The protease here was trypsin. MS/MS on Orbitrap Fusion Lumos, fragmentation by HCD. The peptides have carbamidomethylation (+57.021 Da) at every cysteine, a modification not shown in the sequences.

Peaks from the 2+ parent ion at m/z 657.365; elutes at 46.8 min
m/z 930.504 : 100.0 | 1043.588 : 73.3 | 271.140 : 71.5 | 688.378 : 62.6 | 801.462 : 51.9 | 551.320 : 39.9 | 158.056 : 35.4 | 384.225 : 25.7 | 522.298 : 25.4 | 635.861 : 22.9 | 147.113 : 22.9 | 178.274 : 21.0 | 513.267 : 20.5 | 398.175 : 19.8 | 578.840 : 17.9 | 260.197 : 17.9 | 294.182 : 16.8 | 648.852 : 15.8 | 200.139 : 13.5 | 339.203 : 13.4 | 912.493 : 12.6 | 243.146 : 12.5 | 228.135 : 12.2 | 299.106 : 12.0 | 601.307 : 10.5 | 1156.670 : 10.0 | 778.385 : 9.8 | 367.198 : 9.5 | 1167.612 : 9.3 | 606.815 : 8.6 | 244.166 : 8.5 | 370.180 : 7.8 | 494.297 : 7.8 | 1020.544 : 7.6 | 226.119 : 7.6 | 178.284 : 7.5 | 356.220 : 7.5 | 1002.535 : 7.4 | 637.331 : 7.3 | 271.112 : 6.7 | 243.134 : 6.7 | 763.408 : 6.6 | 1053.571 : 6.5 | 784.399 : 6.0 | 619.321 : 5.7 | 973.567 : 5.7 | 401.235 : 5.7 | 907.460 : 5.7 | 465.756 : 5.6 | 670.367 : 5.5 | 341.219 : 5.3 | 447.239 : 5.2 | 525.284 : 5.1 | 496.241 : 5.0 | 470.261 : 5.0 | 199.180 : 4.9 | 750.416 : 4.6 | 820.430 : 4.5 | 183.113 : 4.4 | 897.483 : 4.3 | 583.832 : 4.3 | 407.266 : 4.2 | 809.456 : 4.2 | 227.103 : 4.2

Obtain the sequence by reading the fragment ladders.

From precursor m/z 657.365 and charge 2+, the neutral mass comes to 1312.715 Da.

y ladder as read from the C-terminus, with water plus a proton (19.018) as the base:
y1 147.113: +128.095 = K
y2 294.182: +147.069 = F
y3 407.266: +113.084 = L/I
y4 494.297: +87.031 = S
y5 551.320: +57.023 = G
y6 688.378: +137.058 = H
y7 801.462: +113.084 = L/I
y8 930.504: +129.042 = E
y9 1043.588: +113.084 = L/I
y10 1156.670: +113.082 = L/I
MH+ - last y ion: 157.05 = N with the terminal +43.01

b-ion series, N-terminus onward, starting at 1.007 (a proton):
b1 158.056: +157.049 = N with the terminal +43.01
b2 271.140: +113.084 = L/I
b3 384.225: +113.085 = L/I
b4 513.267: +129.042 = E
b6 763.408: +250.141 = possibly H + L/I (order not shown)
b7 820.430: +57.022 = G
b8 907.460: +87.030 = S
b9 1020.544: +113.084 = L/I
b10 1167.612: +147.068 = F
Subtracting water and the last b ion from MH+: 128.10 = K

(carb)-NLLEIHGSLFK, calculated mass 1312.714 Da, is the peptide that was matched. These steps cannot tell L from I.

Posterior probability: 85%
Marked peaks: y(1) at 147.113 | b(1) at 158.056 | int. LE at 243.134 | a(2) at 243.146 | b(2) at 271.140 | y(2) at 294.182 | int. LLE at 356.220 | b(3)-NH3 at 367.198 | b(3) at 384.225 | y(7) 2+ at 401.235 | y(3) at 407.266 | y(8) 2+ at 465.756 | y(4) at 494.297 | b(4)-NH3 at 496.241 | b(4) at 513.267 | y(9) 2+ at 522.298 | y(5) at 551.320 | y(10) 2+ at 578.840 | precursor-NH3 2+ at 648.852 | y(6)-H2O at 670.367 | y(6) at 688.378 | b(6) at 763.408 | y(7) at 801.462 | b(7) at 820.430 | b(8) at 907.460 | y(8)-H2O at 912.493 | y(8) at 930.504 | b(9)-H2O at 1002.535 | b(9) at 1020.544 | y(9) at 1043.588 | y(10) at 1156.670 | b(10) at 1167.612